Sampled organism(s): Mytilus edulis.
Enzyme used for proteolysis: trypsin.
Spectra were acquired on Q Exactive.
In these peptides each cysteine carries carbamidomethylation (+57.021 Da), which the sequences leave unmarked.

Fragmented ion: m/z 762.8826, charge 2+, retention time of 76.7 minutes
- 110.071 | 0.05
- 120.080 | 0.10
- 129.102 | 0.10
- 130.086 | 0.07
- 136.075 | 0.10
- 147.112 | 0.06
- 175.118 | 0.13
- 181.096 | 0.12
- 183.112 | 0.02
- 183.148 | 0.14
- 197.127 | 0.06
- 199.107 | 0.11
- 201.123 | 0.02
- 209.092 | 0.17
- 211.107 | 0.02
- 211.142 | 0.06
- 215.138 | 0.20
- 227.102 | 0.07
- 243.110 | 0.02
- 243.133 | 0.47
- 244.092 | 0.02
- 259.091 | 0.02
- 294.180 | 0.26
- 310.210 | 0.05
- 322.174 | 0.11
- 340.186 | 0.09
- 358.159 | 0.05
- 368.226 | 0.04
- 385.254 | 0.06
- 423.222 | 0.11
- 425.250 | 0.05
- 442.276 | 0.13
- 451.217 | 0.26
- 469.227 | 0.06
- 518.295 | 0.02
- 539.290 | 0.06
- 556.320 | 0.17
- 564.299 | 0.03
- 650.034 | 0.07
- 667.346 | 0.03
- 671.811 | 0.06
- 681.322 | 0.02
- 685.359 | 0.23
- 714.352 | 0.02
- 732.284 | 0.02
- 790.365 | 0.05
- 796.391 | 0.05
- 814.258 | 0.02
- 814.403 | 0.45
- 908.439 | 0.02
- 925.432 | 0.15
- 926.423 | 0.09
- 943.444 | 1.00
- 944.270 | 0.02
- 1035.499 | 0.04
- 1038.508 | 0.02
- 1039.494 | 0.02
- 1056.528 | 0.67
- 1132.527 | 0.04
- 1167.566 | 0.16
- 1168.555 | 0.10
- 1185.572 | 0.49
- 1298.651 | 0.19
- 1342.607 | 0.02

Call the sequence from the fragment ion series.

Taking the precursor at m/z 762.8826 with its charge of 2+, we get a neutral mass of 1523.751 Da.

Stepping through the y ions from the C-terminus, beginning from water plus a proton (19.018):
y1 175.118: +156.100 = R
y3 385.254: +210.136 = a gap that could be L/I + P
y4 442.276: +57.022 = G
y5 556.320: +114.044 = N
y6 685.359: +129.039 = E
y7 814.403: +129.044 = E
y8 943.444: +129.041 = E
y9 1056.528: +113.084 = L/I
y10 1185.572: +129.044 = E
y11 1298.651: +113.079 = L/I
Last y ion to whole peptide (MH+): 226.11 = a gap that could be E + P

b ions: N-terminus first, starting mass one proton (1.007):
b2 227.102: +226.095 = a gap that could be E + P
b3 340.186: +113.084 = L/I
b4 469.227: +129.041 = E

Partial sequence: <gap 226.095>LELEEENG<gap 210.136>R. Read L as L or I.

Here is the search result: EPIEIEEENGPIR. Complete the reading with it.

226.095 Da is EP, whose residues add up to 226.095.
210.136 Da is PI, whose residues add up to 210.137.
The whole peptide comes to 1523.747 Da, against 1523.751 measured.

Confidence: 99%
Peak assignments: 175.118 is y1, 183.148 is int PI-CO, 199.107 is a2, 209.092 is b2-H2O, 211.142 is int PI, 215.138 is int IE-CO, 227.102 is b2, 243.133 is int IE, 244.092 is int EN, 259.091 is int EE, 322.174 is b3-H2O, 340.186 is b3, 368.226 is y3-NH3, 385.254 is y3, 425.250 is y4-NH3, 442.276 is y4, 451.217 is b4-H2O, 469.227 is b4, 539.290 is y5-NH3, 556.320 is y5, 564.299 is b5-H2O, 667.346 is y6-H2O, 685.359 is y6, 796.391 is y7-H2O, 814.403 is y7, 925.432 is y8-H2O, 926.423 is y8-NH3, 943.444 is y8, 1039.494 is y9-NH3, 1056.528 is y9, 1167.566 is y10-H2O, 1185.572 is y10, 1298.651 is y11